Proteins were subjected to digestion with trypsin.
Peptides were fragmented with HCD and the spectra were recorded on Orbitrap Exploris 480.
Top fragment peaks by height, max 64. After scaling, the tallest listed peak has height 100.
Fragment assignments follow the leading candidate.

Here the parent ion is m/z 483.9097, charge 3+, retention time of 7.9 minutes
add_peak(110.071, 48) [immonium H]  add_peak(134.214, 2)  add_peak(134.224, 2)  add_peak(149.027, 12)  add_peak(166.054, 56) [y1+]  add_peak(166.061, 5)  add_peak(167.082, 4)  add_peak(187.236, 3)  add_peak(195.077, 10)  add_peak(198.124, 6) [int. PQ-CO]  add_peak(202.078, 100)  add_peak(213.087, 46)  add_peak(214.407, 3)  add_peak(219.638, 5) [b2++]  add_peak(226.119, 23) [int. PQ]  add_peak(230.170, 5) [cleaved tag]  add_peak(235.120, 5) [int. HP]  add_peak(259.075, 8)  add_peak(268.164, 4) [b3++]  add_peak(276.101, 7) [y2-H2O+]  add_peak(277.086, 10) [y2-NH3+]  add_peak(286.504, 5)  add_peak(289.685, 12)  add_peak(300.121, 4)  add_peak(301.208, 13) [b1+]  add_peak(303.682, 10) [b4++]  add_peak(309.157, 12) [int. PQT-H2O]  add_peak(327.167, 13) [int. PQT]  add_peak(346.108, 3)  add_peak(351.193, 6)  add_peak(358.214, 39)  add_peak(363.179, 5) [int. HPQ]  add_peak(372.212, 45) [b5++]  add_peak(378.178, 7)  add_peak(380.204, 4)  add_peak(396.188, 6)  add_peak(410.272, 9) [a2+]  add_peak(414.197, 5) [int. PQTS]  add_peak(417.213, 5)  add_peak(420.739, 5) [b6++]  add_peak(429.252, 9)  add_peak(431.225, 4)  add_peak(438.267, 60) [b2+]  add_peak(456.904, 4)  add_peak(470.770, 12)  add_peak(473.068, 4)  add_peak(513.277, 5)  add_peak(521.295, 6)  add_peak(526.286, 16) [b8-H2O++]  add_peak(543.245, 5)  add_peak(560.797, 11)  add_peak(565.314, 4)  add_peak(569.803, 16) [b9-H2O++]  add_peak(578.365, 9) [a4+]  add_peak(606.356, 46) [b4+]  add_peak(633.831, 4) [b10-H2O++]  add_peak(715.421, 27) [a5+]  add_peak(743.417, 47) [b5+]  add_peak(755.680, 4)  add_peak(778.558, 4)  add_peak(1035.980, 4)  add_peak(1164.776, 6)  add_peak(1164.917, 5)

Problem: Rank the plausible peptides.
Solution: [TMT6plex]-AHPAHPQTSQM[Oxidation]
Certainty: 98%

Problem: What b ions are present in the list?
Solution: b1, b2, b3, b4, b5 and b6.

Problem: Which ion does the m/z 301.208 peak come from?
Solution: The ion b1+ accounts for m/z 301.208: the first residue (A), charge 1+.

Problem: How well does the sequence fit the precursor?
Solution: theoretical_mz=483.9084; error=+2.7 ppm.

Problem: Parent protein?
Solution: Aldehyde dehydrogenase (NADP(+)) (EG352_03675, A0AAD0YUL6, Chryseobacterium indologenes), residues 148 to 158.